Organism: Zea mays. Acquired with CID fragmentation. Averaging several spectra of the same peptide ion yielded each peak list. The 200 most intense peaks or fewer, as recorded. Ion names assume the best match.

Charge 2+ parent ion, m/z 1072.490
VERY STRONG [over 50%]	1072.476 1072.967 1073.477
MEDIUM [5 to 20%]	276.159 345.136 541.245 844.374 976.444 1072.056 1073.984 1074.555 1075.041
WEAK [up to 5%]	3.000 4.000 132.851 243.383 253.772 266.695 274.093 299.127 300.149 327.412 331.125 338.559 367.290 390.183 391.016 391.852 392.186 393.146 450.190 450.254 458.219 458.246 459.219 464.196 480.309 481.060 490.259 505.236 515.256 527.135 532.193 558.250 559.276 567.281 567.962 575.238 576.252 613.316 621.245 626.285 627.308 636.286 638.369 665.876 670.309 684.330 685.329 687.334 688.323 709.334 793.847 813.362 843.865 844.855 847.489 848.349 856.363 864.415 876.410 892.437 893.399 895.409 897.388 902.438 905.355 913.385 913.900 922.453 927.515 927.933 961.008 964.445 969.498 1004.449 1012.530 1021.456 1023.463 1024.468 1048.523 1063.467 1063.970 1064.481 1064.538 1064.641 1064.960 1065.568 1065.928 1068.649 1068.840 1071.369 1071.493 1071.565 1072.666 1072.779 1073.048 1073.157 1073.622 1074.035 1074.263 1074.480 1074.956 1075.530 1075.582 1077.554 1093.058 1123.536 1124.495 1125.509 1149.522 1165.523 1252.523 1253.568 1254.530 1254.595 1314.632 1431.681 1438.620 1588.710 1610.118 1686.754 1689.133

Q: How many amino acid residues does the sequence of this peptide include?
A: Length: 18 residues.

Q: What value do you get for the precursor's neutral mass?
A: Neutral mass = 2 × (m/z − 1.00728) = 2142.965 Da.

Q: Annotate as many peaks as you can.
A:
276.159: y2
490.259: y4
627.308: y5
684.330: y6
813.362: y7
976.444: y8
1123.536: y9
1252.523: y10
1438.620: y11
1686.754: y13
843.865: y13 2+
964.445: y16 2+
274.093: b3
345.136: b4
458.219: b5
559.276: b6
892.437: b8
1021.456: b9
541.245: b6-H2O
688.323: b7-H2O
864.415: a8
1063.467: precursor-H2O 2+
1063.970: precursor-NH3 2+
1072.476: precursor 2+
685.329: y6 13C
1064.481: precursor-NH3 2+ 13C
1072.967: precursor 2+ 13C
1073.477: precursor 2+ 13C2
1073.984: precursor 2+ 13C3

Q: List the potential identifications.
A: ESGAITFWEFYEGHVDTR (confidence 0.99)

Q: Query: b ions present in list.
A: b3, b4, b5, b6, b8 and b9.

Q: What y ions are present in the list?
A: y2, y4, y5, y6, y7, y8, y9, y10, y11, y13 and y16.

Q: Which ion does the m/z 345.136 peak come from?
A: m/z 345.136 = b4; the first 4 residues (ESGA), charge 1+.